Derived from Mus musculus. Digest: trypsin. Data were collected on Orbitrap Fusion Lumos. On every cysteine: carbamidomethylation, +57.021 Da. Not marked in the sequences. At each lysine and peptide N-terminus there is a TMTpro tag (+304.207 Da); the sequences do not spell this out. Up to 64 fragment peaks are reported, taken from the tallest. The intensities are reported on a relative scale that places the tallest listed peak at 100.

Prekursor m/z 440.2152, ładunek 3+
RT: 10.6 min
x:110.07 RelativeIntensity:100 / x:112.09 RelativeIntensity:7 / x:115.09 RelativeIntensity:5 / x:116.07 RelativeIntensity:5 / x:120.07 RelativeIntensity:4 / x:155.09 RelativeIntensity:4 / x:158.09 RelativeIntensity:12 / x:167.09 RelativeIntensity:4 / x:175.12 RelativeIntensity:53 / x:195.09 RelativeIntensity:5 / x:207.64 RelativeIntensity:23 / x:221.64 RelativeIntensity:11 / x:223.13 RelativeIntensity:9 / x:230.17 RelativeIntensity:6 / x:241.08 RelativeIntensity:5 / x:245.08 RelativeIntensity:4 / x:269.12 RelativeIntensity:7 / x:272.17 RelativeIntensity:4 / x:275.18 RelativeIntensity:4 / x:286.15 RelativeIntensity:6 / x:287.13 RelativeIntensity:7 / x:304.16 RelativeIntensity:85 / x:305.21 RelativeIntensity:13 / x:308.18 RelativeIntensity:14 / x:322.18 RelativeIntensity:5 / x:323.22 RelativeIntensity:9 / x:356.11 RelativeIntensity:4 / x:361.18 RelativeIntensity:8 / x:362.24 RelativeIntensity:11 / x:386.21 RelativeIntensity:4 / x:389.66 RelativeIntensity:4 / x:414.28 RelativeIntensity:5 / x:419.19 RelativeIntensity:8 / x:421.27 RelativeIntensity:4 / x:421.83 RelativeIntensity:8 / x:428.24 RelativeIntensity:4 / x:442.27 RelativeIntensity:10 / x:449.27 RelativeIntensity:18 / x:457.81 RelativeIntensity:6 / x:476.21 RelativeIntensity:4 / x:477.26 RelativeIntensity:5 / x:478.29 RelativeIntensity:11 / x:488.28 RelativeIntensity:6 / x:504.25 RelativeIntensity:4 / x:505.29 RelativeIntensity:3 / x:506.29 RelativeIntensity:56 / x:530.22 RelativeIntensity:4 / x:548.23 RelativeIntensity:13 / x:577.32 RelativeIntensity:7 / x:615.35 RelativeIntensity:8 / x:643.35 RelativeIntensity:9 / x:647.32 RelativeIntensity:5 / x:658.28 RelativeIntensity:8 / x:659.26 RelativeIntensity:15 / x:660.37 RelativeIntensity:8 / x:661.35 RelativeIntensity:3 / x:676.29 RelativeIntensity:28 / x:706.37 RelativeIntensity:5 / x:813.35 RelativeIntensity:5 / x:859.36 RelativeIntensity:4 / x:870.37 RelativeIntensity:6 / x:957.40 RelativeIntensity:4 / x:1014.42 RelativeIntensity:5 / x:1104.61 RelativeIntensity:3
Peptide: GSGHQEDER (prob. 0.99)
Mods: only the fixed ones
Mass error: +0.3 ppm
Explained intensity: 70%
Bonds covered: 8 of 8
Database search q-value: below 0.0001
Species: Mus musculus
Identified fragments:
110.07	H immonium
112.09	R-NH3 immonium
158.09	y1-NH3
167.09	internal GH-CO
175.12	y1
195.09	internal GH
245.08	internal ED
286.15	y2-H2O
287.13	y2-NH3
304.16	y2
305.21	cleaved tag
322.18	b4 2+
362.24	b1
386.21	b5 2+
419.19	y3
421.27	a2
449.27	b2
478.29	a3
488.28	b3-H2O
506.29	b3
530.22	y4-H2O
548.23	y4
615.35	a4
643.35	b4
658.28	y5-H2O
659.26	y5-NH3
676.29	y5
813.35	y6
870.37	y7
957.40	y8